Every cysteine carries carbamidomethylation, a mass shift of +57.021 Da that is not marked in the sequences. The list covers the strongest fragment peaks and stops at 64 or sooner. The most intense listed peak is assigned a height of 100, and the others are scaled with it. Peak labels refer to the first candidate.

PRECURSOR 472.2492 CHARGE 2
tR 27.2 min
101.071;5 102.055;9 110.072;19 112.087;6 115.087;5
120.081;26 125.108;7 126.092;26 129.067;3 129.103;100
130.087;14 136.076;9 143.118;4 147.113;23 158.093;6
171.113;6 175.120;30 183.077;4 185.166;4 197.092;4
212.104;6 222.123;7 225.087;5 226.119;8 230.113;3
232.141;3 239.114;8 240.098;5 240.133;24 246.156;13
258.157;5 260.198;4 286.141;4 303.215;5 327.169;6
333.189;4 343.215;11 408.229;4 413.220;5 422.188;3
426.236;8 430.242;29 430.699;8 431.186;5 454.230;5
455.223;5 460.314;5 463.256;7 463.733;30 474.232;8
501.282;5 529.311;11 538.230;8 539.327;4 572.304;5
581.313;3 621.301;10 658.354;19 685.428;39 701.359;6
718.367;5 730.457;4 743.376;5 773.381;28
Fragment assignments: 175.120 y1; 246.156 y2; 333.189 y3; 430.242 y4; 529.311 y5; 658.354 y6; 773.381 y7; 171.113 b1; 286.141 b2; 158.093 y1-NH3; 413.220 y4-NH3; 143.118 a1; 463.733 p-NH3++; 102.055 Imm-E; 112.087 Imm-R-NH3
Suggested sequence: (ac)-KDEVPSAR
Match probability: 90%
Close rivals: none close
Mods: acetylation on the N-terminus
Formula: C39H66N12O15
Error: +7.2 ppm
Intensity explained: 29%
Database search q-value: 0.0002
Neutral mass: 942.484 Da

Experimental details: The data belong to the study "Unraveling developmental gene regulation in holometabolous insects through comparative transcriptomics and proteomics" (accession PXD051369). Sample organism: Bombyx mori. Sample conditions: material: whole animal; time: pupa, day 3 post-pupation; stage: pupa. The digest was prepared with trypsin. The measurements used Orbitrap Exploris 480 as the mass spectrometer and HCD for fragmentation.